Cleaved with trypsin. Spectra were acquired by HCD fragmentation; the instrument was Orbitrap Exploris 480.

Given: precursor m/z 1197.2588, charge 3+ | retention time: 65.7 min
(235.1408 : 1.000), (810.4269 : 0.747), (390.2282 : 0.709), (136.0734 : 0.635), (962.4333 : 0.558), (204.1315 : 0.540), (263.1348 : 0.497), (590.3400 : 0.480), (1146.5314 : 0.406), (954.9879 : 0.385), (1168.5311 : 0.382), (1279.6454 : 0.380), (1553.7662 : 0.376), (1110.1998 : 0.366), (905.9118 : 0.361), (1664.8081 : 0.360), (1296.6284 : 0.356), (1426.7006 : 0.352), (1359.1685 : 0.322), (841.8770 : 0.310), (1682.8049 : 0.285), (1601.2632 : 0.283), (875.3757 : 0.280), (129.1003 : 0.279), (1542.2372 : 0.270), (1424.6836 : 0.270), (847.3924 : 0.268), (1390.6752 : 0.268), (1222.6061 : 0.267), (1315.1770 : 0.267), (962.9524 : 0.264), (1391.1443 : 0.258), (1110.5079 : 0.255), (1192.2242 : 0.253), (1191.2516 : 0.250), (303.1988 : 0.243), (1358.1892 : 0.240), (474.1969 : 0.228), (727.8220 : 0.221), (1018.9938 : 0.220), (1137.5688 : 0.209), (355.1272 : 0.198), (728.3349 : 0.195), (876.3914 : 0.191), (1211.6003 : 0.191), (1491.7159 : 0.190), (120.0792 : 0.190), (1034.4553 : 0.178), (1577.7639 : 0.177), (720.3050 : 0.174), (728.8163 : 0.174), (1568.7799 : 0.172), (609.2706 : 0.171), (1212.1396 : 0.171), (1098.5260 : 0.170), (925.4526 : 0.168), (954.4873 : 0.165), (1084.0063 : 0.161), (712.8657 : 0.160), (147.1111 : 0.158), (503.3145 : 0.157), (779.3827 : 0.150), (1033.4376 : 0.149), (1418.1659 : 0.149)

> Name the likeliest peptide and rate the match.
YVSSATEHSAIGNHIDQLIEKKNEDGYSLSVGK
Confidence in the match: 0.99
Other possibilities: nothing close

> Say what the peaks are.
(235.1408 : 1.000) [a2], (810.4269 : 0.747) [y8], (390.2282 : 0.709) [y4], (136.0734 : 0.635) [imm(Y)], (962.4333 : 0.558) [?], (204.1315 : 0.540) [y2], (263.1348 : 0.497) [b2], (590.3400 : 0.480) [y6], (1146.5314 : 0.406) [b11], (954.9879 : 0.385) [?], (1168.5311 : 0.382) [y11], (1279.6454 : 0.380) [?], (1553.7662 : 0.376) [y14], (1110.1998 : 0.366) [?], (905.9118 : 0.361) [b17(2+)], (1664.8081 : 0.360) [?], (1296.6284 : 0.356) [y12], (1426.7006 : 0.352) [y26(2+)], (1359.1685 : 0.322) [?], (841.8770 : 0.310) [b16(2+)], (1682.8049 : 0.285) [?], (1601.2632 : 0.283) [?], (875.3757 : 0.280) [b8], (129.1003 : 0.279) [y1-H2O], (1542.2372 : 0.270) [?], (1424.6836 : 0.270) [?], (847.3924 : 0.268) [?], (1390.6752 : 0.268) [b25(2+)], (1222.6061 : 0.267) [y22(2+)], (1315.1770 : 0.267) [?], (962.9524 : 0.264) [?], (1391.1443 : 0.258) [?], (1110.5079 : 0.255) [?], (1192.2242 : 0.253) [?], (1191.2516 : 0.250) [precursor-H2O(3+)], (303.1988 : 0.243) [y3], (1358.1892 : 0.240) [y25(2+)], (474.1969 : 0.228) [?], (727.8220 : 0.221) [b14(2+)], (1018.9938 : 0.220) [b19(2+)], (1137.5688 : 0.209) [?], (355.1272 : 0.198) [?], (728.3349 : 0.195) [?], (876.3914 : 0.191) [?], (1211.6003 : 0.191) [b22(2+)], (1491.7159 : 0.190) [b27-H2O(2+)], (120.0792 : 0.190) [?], (1034.4553 : 0.178) [?], (1577.7639 : 0.177) [?], (720.3050 : 0.174) [b7-H2O], (728.8163 : 0.174) [?], (1568.7799 : 0.172) [y29-NH3(2+)], (609.2706 : 0.171) [b6], (1212.1396 : 0.171) [?], (1098.5260 : 0.170) [?], (925.4526 : 0.168) [y9], (954.4873 : 0.165) [y17(2+)], (1084.0063 : 0.161) [?], (712.8657 : 0.160) [y13(2+)], (147.1111 : 0.158) [y1], (503.3145 : 0.157) [y5], (779.3827 : 0.150) [?], (1033.4376 : 0.149) [b10], (1418.1659 : 0.149) [?]